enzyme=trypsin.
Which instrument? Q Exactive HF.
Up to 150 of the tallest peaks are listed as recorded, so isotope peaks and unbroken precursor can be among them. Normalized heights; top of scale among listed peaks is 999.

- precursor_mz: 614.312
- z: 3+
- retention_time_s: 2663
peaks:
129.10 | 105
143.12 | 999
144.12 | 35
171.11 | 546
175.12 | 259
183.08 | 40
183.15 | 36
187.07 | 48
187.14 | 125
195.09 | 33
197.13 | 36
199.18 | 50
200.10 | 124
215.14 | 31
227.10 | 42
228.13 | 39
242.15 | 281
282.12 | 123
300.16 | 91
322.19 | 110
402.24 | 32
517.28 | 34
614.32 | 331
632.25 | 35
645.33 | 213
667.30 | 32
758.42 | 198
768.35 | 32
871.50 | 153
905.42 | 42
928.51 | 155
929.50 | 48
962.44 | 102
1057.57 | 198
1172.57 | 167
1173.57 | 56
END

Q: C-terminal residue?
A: Residue: arginine (R).

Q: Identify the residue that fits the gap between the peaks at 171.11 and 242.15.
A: Gap: 71.04 | Match: alanine (A) | Residue mass: 71.04

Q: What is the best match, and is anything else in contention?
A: GIAVAQEPLGHTSEEFR [confident]

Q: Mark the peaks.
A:
175.12 → y1
322.19 → y2
667.30 → y5
768.35 → y6
905.42 → y7
962.44 → y8
1172.57 → y10
171.11 → b2
242.15 → b3
143.12 → a2
195.09 → int. GH
200.10 → int. AQ
227.10 → int. EP
144.12 → a2 13C
1173.57 → y10 13C

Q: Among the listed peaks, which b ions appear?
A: b2 and b3.

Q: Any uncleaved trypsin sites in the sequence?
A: Zero missed sites.